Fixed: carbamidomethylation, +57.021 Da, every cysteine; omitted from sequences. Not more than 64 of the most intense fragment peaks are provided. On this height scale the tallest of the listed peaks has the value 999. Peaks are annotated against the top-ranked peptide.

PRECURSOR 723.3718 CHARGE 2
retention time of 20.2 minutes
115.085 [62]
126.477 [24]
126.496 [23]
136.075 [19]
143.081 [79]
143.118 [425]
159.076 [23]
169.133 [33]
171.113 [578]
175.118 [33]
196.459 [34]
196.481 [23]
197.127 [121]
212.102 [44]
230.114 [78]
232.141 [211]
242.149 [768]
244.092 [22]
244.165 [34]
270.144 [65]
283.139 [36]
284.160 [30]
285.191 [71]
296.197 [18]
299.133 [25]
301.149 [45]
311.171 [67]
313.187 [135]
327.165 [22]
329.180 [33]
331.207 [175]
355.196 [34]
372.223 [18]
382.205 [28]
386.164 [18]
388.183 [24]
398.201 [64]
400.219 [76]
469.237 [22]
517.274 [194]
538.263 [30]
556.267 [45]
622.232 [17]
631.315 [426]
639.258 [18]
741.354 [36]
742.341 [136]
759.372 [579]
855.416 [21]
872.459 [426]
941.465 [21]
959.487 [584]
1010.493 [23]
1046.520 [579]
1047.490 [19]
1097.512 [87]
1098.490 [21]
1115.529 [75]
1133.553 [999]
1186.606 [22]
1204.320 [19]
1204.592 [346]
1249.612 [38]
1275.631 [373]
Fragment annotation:
* 175.118 = y1
* 232.141 = y2
* 331.207 = y3
* 517.274 = y5
* 631.315 = y6
* 759.372 = y7
* 872.459 = y8
* 959.487 = y9
* 1046.520 = y10
* 1133.553 = y11
* 1204.592 = y12
* 1275.631 = y13
* 171.113 = b2
* 242.149 = b3
* 313.187 = b4
* 400.219 = b5
* 1115.529 = b12
* 741.354 = y7-H2O
* 742.341 = y7-NH3
* 941.465 = y9-H2O
* 382.205 = b5-H2O
* 469.237 = b6-H2O
* 556.267 = b7-H2O
* 1097.512 = b12-H2O
* 1098.490 = b12-NH3
* 143.118 = a2
* 285.191 = a4
* 372.223 = a5
* 143.081 = internal AA
* 159.076 = internal AS
* 212.102 = internal AAS-H2O
* 230.114 = internal AAS
* 311.171 = internal SLQ-H2O
* 329.180 = internal SLQ
Match: AVAASSSLQNGEVGR
Probability: 0.99
Also possible: n/a
Mods: none
Calculated mass: 1444.7270 Da
Precursor error: +1.4 ppm
Share of listed intensity explained: 89%
Neutral mass: 1444.729 Da
Residues whose order the peaks leave open: A1-V2, G11-E12

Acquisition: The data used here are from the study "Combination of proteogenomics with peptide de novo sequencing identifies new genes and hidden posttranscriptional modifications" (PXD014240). The sample was sourced from Sordaria macrospora. The sample: strain: R19027 (wild type); genotype: wild type; genome: PRJNA391581; material: mycelium; time: 7 days; medium: BMM liquid medium; method: trypsin digestion, pH 8. The digesting enzyme was trypsin.